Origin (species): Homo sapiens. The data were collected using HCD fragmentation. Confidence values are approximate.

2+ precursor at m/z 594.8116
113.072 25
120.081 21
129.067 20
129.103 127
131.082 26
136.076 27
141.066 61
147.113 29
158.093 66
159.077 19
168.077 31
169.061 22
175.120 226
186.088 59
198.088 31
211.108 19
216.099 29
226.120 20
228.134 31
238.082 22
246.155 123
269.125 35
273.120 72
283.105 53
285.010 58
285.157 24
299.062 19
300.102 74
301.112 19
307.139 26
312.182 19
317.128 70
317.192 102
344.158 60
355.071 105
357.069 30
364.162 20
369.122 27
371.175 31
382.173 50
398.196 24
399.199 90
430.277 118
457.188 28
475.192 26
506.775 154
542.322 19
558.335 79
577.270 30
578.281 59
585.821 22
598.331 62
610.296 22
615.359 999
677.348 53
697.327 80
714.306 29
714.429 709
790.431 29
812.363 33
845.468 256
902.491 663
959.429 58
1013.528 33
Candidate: ASQGMVGQLAAR (confidence 0.99)
Calculated monoisotopic mass: 1187.6081 Da; Precursor mass error: +0.5 ppm; Intensity explained: 71%; Cleavages seen: 10 of 11; Protein match: RuvB-like 2 (RUVBL2, Q9Y230); Location: 42-53; Precursor neutral mass: 1187.609 Da; Residues whose order the peaks leave open: A1-S2
Fragment ions: 131.082: a2, 141.066: b2-H2O, 158.093: y1-NH3, 159.077: b2, 175.120: y1, 186.088: internal QG, 198.088: internal SQ-H2O, 216.099: internal SQ, 246.155: y2, 269.125: b3-H2O, 273.120: internal SQG, 285.157: internal VGQ, 317.128: internal QGM, 317.192: y3, 344.158: b4, 430.277: y4, 457.188: b5-H2O, 475.192: b5, 558.335: y5, 598.331: y6-NH3, 615.359: y6, 714.429: y7, 845.468: y8, 902.491: y9, 1013.528: y10-NH3